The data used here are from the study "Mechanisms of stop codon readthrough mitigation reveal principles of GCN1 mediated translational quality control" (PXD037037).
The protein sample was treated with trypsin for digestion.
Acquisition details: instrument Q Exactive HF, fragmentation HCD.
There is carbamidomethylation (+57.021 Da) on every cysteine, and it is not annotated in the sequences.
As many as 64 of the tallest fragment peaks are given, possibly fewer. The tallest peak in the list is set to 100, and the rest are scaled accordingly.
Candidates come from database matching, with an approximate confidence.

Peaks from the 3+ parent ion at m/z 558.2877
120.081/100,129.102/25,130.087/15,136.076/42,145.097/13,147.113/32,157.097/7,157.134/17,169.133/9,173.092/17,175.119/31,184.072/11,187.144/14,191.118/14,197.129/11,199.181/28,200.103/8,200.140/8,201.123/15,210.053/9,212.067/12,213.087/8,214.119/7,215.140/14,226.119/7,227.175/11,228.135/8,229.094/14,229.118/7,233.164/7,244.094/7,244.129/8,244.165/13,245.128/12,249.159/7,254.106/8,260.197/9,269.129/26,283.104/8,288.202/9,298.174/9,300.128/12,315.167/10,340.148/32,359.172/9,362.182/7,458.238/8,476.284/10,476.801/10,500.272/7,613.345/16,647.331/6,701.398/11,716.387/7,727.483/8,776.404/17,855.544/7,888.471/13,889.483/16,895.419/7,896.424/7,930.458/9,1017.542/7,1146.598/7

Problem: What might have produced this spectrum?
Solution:
#1 NNAQVEQLYHTISR	near certain

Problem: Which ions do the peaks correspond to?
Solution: 136.076 [Imm-Y] | 175.119 [y1] | 212.067 [b2-17] | 229.094 [b2] | 245.128 [y2-17] | 283.104 [b3-17] | 298.174 [y5-18^2+] | 300.128 [b3] | 476.284 [y4] | 500.272 [y8-18^2+] | 613.345 [y5] | 776.404 [y6] | 889.483 [y7] | 1017.542 [y8] | 1146.598 [y9]

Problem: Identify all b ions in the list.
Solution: b2 and b3.

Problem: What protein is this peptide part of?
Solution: Eukaryotic translation initiation factor 3 subunit A (egl-45, P34339, Caenorhabditis elegans), residues 167 to 180.

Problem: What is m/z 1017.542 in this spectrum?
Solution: What appears at m/z 1017.542 is y8, namely the last 8 residues (QLYHTISR), charge 1+.